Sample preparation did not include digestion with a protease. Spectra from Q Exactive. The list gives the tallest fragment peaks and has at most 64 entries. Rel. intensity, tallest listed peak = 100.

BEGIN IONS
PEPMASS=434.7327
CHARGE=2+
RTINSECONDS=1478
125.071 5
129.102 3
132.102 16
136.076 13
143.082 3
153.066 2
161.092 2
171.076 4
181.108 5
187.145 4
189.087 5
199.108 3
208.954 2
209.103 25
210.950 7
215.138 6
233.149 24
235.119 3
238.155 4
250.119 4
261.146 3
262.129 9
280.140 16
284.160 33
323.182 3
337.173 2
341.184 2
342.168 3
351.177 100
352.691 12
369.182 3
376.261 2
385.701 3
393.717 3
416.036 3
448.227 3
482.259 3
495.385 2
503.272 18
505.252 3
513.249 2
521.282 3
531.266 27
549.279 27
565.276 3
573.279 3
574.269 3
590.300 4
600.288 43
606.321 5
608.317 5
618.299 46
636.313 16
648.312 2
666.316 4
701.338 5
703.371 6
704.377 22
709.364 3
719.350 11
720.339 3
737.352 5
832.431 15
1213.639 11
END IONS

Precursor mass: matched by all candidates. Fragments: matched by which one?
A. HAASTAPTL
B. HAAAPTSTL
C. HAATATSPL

The answer is B. Match counts for b and y ions: 7 for A, 10 for B and 5 for C.

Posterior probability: 99%
Interpreted peaks: 132.102 y1, 143.082 int. AA, 161.092 int. TS-CO, 171.076 int. TS-H2O, 181.108 a2, 189.087 int. TS, 199.108 int. PT, 209.103 b2, 215.138 y2-H2O, 233.149 y2, 262.129 b3-H2O, 280.140 b3, 323.182 a4, 341.184 int. AAPT, 351.177 b4, 369.182 b8(2+), 448.227 b5, 521.282 a6, 531.266 b6-H2O, 549.279 b6, 608.317 a7, 618.299 b7-H2O, 636.313 b7, 709.364 a8, 719.350 b8-H2O, 737.352 b8